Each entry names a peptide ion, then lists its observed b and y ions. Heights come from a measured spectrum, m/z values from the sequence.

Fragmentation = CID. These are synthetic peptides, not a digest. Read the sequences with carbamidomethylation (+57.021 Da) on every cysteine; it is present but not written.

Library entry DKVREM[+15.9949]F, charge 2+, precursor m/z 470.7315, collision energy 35
166.086 77 y1+
244.129 128 b2+
313.122 102 y2+
314.674 26 b5++
343.198 128 b3+
388.192 512 b6++
413.218 999 y6++
442.164 51 y3+
499.299 77 b4+
598.265 359 y4+
628.341 154 b5+
697.334 743 y5+
775.377 77 b6+

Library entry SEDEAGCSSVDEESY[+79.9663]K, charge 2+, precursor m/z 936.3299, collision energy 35
332.109 50 b3+
390.142 70 y2+
461.151 90 b4+
477.174 230 y3+
518.697 10 y8++
532.189 130 b5+
562.213 20 y9++
589.210 70 b6+
606.217 290 y4+
642.229 20 y10++
670.739 30 y11++
706.258 60 y12++
735.260 150 y5+
749.241 140 b7+
770.779 80 y13++
828.293 310 y14++
836.273 120 b8+
850.287 799 y6+
923.305 30 b9+
949.355 220 y7+
1022.373 200 b10+
1036.387 470 y8+
1123.419 719 y9+
1137.400 180 b11+
1266.443 240 b12+
1283.450 220 y10+
1340.471 999 y11+
1395.485 160 b13+
1411.508 460 y12+
1482.517 40 b14+
1540.551 30 y13+
1655.578 40 y14+
1725.547 50 b15+

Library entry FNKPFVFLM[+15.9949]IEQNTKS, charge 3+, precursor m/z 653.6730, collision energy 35
234.145 50 y2+
262.119 30 b2+
317.671 10 b5++
335.193 40 y3+
353.672 20 y6++
367.205 10 b6++
390.214 70 b3+
410.214 20 y7++
440.739 50 b7++
449.235 80 y4+
483.732 100 y8++
497.281 70 b8++
540.274 110 y9++
570.799 300 b9++
577.294 130 y5+
613.808 569 y10++
627.341 220 b10++
634.335 30 b5+
691.862 110 b11++
706.337 270 y6+
733.403 190 b6+
755.892 140 b12++
785.403 90 y13++
812.913 190 b13++
819.421 210 y7+
849.450 100 y14++
863.437 999 b14++
880.472 130 b7+
906.472 20 y15++
927.485 410 b15++
966.456 110 y8+
993.556 90 b8+
1079.540 20 y9+
1140.591 50 b9+
1382.718 10 b11+

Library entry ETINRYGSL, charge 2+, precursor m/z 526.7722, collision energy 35
219.134 447 y2+
231.098 131 b2+
276.155 368 y3+
298.164 53 y5++
307.666 263 b5++
344.182 26 b3+
355.185 79 y6++
411.727 447 y7++
439.219 999 y4+
458.225 53 b4+
461.225 368 b8++
462.251 131 y8++
595.320 683 y5+
614.326 342 b5+
709.363 894 y6+
777.389 237 b6+
822.447 394 y7+
834.410 131 b7+
921.442 105 b8+

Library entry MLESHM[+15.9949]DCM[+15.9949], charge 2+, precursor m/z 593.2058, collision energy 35
245.132 420 b2+
326.084 260 y2+
363.106 10 y5++
374.174 170 b3+
441.111 70 y3+
471.144 240 y7++
510.683 100 b8++
527.686 200 y8++
588.146 20 y4+
598.265 50 b5+
725.205 40 y5+
745.301 190 b6+
812.237 559 y6+
860.328 370 b7+
941.280 999 y7+
1020.358 549 b8+
1054.364 100 y8+